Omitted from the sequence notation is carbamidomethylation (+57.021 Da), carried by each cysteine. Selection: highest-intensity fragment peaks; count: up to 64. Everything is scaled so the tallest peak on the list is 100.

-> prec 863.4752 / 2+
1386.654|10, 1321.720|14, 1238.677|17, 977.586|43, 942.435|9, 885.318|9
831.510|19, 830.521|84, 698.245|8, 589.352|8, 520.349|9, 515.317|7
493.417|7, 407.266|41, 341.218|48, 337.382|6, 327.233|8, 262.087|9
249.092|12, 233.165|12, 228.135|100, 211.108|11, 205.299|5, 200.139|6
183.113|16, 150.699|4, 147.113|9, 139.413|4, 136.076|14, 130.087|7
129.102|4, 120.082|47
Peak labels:
y1 +K: 147.113
y3 +FL: 407.266
y4 +I: 520.349
y7 +PNV: 830.521
y8 +F: 977.586
y10 +NM(+15.99): 1238.677
b2 +IN: 228.135
b3 +L: 341.218
y1-H2O: 129.102
y1-NH3: 130.087
b2-NH3: 211.108
a2: 200.139
internal NM(+15.99): 262.087
imm(F): 120.082
Top hit: INLFNM(+15.99)FPNVIFLK - 65%; INLFNM(+15.99)FPNVIFIK - 35%
These differ only by I and L, which have the same mass.
Neutral mass: 1724.936 Da

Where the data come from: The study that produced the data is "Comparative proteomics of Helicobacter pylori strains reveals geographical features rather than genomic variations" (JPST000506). Conditions of this sample: organism: Helicobacter pylori. The proteins had been digested by trypsin.